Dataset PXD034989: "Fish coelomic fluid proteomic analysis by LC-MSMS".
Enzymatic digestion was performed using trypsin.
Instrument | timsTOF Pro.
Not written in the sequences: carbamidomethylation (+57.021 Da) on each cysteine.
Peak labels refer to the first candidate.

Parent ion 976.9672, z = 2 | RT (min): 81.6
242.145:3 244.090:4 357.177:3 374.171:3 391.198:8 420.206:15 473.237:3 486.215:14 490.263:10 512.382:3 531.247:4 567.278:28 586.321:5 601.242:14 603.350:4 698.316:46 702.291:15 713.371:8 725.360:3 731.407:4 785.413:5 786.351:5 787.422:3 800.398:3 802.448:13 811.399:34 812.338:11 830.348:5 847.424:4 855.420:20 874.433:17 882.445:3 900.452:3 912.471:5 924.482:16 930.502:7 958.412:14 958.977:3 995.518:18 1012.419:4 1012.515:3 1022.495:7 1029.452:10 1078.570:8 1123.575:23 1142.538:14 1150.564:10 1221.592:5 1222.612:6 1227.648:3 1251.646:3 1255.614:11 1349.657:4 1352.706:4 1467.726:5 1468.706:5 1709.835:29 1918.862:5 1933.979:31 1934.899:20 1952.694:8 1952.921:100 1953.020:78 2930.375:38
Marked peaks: b2 = 244.09; b3 = 357.18; y4 = 420.21; b4 = 486.22; y5 = 567.28; b5 = 601.24; y6 = 698.32; b6 = 702.29; y13-H2O²⁺ = 725.36; y7 = 811.40; b7-H2O = 812.34; b7 = 830.35; y15²⁺ = 855.42; y8 = 924.48; b8 = 958.41; y9 = 995.52; b9-NH3 = 1012.42; b9 = 1029.45; y10 = 1123.58; b10 = 1142.54; y11 = 1251.65; b11 = 1255.61; y12 = 1352.71; y13 = 1467.73; y15 = 1709.84; prec = 1952.92
Match: NELEDTQQAIIMFTDGK
Probability correct: 0.99
Molecular formula: C83H133N21O31S
Mass error: +0.1 ppm
Explained intensity: 56%
Cleavages seen: 12 of 16
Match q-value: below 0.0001
Measured neutral mass: 1951.920 Da
Order not shown by the fragments: N1-E2, T14-K17